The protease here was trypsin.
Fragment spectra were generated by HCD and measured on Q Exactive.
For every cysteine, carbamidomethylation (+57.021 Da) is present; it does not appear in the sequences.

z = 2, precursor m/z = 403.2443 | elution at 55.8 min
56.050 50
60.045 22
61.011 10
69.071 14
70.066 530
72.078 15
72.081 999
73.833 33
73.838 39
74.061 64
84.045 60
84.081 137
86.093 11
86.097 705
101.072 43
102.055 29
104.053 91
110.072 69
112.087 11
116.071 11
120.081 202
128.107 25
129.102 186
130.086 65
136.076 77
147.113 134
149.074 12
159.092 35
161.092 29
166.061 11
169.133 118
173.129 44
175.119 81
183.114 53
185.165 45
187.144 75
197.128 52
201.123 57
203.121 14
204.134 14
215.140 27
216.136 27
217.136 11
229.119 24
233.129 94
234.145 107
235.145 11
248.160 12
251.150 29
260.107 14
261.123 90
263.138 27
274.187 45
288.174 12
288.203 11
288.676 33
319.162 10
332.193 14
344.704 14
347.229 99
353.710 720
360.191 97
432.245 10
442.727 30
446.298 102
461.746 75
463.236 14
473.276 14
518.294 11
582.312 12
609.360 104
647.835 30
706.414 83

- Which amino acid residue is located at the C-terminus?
  K = lysine.

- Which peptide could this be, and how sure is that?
  VPYVLSK (prob. 99%)

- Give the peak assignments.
  60.045 (S immonium); 70.066 (P immonium); 72.081 (V immonium); 84.081 (K-NH3 immonium); 86.097 (L/I immonium); 129.102 (y1-H2O); 130.086 (y1-NH3); 136.076 (Y immonium); 147.113 (y1); 169.133 (a2); 173.129 (int LS-CO); 183.114 (int LS-H2O); 197.128 (b2); 201.123 (int LS); 215.140 (y4-NH3²⁺); 216.136 (y2-H2O); 233.129 (int PY-CO); 234.145 (y2); 235.145 (int YV-CO); 261.123 (int PY); 263.138 (int YV); 332.193 (a3); 344.704 (y6-H2O²⁺); 347.229 (y3); 353.710 (y6²⁺); 360.191 (b3); 446.298 (y4); 473.276 (int PYVL); 609.360 (y5); 706.414 (y6)

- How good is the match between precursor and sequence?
  Error -0.6 ppm vs. calculated m/z 403.2445.